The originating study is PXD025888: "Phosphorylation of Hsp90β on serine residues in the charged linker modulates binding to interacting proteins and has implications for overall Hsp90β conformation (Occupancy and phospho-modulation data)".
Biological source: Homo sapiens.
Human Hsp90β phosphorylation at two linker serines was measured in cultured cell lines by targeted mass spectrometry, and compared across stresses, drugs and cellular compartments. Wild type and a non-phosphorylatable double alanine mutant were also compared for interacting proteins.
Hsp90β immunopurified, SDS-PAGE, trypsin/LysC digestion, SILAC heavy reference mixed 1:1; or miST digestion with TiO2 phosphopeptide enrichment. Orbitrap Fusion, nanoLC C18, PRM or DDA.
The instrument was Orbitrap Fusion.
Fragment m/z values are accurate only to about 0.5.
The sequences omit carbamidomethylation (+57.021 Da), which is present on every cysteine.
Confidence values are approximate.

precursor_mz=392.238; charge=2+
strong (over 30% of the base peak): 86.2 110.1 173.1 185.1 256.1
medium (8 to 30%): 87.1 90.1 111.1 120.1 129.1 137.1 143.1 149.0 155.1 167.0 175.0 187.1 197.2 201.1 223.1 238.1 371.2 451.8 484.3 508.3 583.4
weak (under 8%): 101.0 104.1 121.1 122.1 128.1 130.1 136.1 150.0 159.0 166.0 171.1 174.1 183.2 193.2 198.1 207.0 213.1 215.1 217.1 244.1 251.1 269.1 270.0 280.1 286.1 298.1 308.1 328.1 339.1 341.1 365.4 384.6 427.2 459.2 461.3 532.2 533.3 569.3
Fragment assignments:
imm(L/I): 86.2
y1-H2O: 137.1
y1: 155.1
a2: 173.1
b2-H2O: 183.2
b2: 201.1
y2-H2O: 238.1
y2: 256.1
y3: 371.2
y4: 484.3
y5: 583.4
First choice: SLVLDTK[Label:13C(6)15N(2)], 0.99
Bonds covered: 5 of 6
Source protein: Leukotriene A-4 hydrolase (LTA4H, P09960)
Location: 52-58
Neutral mass: 782.461 Da